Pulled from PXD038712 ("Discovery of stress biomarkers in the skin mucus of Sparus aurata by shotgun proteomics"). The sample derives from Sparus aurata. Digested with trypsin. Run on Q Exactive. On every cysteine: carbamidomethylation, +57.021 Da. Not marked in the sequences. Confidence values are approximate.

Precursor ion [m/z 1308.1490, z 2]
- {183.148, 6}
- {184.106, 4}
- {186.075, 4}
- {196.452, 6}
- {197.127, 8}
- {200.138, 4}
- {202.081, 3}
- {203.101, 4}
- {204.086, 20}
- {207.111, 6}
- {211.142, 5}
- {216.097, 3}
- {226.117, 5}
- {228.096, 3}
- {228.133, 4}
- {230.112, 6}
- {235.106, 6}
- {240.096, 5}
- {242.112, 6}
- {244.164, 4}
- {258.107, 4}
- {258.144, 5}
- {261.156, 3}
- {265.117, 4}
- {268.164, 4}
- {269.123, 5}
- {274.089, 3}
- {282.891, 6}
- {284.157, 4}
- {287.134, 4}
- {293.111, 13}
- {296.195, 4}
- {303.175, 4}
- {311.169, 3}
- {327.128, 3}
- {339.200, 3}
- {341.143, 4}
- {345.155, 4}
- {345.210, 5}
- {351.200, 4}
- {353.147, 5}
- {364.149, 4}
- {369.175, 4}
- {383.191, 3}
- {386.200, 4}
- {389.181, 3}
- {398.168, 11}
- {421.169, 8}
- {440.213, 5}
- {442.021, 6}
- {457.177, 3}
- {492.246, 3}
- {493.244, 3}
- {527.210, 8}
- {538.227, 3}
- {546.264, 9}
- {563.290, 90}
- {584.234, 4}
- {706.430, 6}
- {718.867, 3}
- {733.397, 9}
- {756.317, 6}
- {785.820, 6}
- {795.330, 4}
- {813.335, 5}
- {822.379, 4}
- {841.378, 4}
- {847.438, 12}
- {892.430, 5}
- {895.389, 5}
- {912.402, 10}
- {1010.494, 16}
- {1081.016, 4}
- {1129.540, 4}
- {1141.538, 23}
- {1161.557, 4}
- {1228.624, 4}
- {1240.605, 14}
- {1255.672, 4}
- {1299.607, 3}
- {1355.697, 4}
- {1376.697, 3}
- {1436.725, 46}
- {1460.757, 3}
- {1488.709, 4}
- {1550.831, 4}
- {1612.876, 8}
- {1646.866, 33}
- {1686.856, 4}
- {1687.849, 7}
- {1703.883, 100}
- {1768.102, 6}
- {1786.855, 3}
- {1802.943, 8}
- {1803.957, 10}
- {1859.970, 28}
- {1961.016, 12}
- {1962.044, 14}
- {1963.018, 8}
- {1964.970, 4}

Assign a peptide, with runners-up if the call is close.
AYYEQTGVGPLPVVMYNGIPYQR [99%]

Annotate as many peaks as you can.
y15 1703.88, y4 563.29, y12 1436.73, y14 1646.87, y17 1859.97, y9 1141.54, y8 1010.49, y10 1240.61, int(YE) 293.11, y7 847.44, y18 1961.02, b3 398.17, b8 912.40, y16 13C 1803.96, y6 733.40, y4-NH3 546.26, int(YEQ) 421.17, y16 1802.94, int(PV) 197.13, b4 527.21, y15-NH3 13C 1687.85, int(PL-CO) 183.15, b2 235.11, b6 756.32, int(QT) 230.11, a2 207.11, int(PL) 211.14, int(QTG-H2O) 269.12, int(EQ-H2O) 240.10, b7 813.34, int(TGV) 258.14, int(QTG) 287.13, int(QTGV) 386.20, int(PVV) 296.20, int(EQ) 258.11, b7-H2O 795.33, b11-H2O 1161.56, y15-NH3 1686.86, int(GPL) 268.16, int(YYEQ) 584.23, int(YE-CO) 265.12, y2 303.18, y12^2+ 718.87, int(VVMY) 493.24, int(PYQ) 389.18, int(GVGP) 311.17

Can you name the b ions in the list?
b2, b3, b4, b6, b7 and b8.

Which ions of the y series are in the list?
y2, y4, y6, y7, y8, y9, y10, y12, y14, y15, y16, y17 and y18.

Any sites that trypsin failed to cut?
Missed sites: 0.